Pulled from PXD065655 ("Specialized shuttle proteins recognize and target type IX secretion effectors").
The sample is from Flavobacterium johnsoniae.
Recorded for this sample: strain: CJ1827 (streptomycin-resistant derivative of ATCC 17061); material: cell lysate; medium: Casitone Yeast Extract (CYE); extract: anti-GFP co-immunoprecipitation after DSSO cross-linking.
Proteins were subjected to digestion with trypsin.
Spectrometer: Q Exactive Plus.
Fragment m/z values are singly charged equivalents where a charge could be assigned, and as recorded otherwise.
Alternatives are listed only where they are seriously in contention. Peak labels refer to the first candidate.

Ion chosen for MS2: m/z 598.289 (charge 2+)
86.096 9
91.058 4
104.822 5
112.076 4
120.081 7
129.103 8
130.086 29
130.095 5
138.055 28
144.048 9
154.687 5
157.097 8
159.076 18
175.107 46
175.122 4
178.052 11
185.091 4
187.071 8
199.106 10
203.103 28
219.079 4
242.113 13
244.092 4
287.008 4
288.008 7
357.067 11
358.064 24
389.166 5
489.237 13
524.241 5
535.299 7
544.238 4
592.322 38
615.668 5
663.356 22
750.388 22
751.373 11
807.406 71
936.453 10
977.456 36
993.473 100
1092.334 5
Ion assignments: 120.081 immonium F, 159.076 internal TG, 175.107 a2, 185.091 b2-H2O, 187.071 internal GE, 203.103 b2, 242.113 b3-H2O, 244.092 internal GEG, 389.166 b4, 535.299 y4, 592.322 y5, 663.356 y6, 750.388 y7, 807.406 y8, 936.453 y9, 993.473 y10
ID: TTGEGSAGFNVR [very high]
Theoretical neutral mass: 1194.5629 Da
Intensity explained: 60%
Backbone bonds with an ion: 7 of 11
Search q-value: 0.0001
Protein's organism: Flavobacterium johnsoniae
Residues the ladder does not order: F9-R12